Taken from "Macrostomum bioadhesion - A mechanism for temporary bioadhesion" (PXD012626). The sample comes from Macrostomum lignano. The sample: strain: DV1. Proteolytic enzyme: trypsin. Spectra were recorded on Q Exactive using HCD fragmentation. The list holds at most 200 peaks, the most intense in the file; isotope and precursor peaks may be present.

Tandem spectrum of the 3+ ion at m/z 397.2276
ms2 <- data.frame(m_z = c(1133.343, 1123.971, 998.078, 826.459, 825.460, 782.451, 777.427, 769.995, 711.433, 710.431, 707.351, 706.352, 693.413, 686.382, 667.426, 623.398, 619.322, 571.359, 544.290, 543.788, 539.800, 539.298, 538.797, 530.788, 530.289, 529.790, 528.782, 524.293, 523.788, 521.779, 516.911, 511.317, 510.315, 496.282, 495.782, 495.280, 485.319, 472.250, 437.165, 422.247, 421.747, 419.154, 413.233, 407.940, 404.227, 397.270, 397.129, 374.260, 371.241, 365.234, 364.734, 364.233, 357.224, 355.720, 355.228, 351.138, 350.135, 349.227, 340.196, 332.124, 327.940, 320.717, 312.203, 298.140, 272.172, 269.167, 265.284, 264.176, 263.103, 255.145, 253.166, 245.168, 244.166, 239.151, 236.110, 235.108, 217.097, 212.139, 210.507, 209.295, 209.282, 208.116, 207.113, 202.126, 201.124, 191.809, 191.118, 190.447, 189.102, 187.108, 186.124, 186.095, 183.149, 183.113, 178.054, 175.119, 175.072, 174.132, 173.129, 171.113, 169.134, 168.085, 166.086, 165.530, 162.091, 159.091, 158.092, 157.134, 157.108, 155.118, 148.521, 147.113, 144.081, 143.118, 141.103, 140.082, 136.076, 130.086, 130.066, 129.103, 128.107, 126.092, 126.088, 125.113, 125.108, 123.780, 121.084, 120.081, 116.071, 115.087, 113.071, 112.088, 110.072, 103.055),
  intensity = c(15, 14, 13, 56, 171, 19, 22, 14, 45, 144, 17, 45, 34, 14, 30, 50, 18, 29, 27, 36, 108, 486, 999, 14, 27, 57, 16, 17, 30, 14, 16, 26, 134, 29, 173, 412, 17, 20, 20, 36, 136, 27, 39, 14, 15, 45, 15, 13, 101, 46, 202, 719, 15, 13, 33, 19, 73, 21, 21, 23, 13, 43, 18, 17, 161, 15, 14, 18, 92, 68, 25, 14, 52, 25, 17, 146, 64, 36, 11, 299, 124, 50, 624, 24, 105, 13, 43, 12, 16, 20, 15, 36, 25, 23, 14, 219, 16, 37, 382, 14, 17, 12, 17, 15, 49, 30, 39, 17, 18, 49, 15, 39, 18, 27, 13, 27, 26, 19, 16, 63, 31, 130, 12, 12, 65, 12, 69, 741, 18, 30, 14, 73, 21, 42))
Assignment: LSFDSIRVPR
Chance of being right: 99%
Mods: none; Elemental formula: C53H88N16O15; Precursor mass error: -0.4 ppm; Backbone bonds with an ion: 9 of 9; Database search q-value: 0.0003; Residues the ladder does not order: none
Labelled peaks:
mz,ion
538.797,y(9) 2+
120.081,imm. F
364.233,y(6) 2+
207.113,int(SF-CO)
539.298,y(9) 2+ isotope
495.280,y(8) 2+
173.129,a(2)
175.119,y(1)
364.734,y(6) 2+ isotope
495.782,y(8) 2+ isotope
825.460,y(7)-NH3
272.172,y(2)
235.108,int(SF)
710.431,y(6)-NH3
421.747,y(7) 2+
510.315,y(4)-NH3
539.800,y(9) 2+ 2nd isotope
201.124,b(2)
371.241,y(3)
263.103,int(FD)
350.135,int(SFD)
112.088,imm. R-NH3
121.084,imm. F isotope
255.145,y(2)-NH3
217.097,int(SF-H2O)
529.790,y(9)-H2O 2+
826.459,y(7)-NH3 isotope
623.398,y(5)-NH3
208.116,int(SF-CO) isotope
365.234,y(6) 2+ 2nd isotope
711.433,y(6)-NH3 isotope
320.717,y(5) 2+
158.092,y(1)-NH3
413.233,y(7)-NH3 2+
174.132,a(2) isotope
422.247,y(7) 2+ isotope
355.228,y(6)-H2O 2+
496.282,y(8) 2+ 2nd isotope
530.289,y(9)-H2O 2+ isotope
511.317,y(4)-NH3 isotope
202.126,b(2) isotope
183.113,b(2)-H2O
332.124,int(SFD-H2O)
472.250,int(DSIR)
437.165,int(SFDS)
351.138,int(SFD) isotope
157.108,y(1)-H2O
312.203,y(5)-NH3 2+
264.176,y(4) 2+
236.110,int(SF) isotope
357.224,int(SIR)
186.124,y(3) 2+
530.788,y(9)-H2O 2+ 2nd isotope
355.720,y(6)-NH3 2+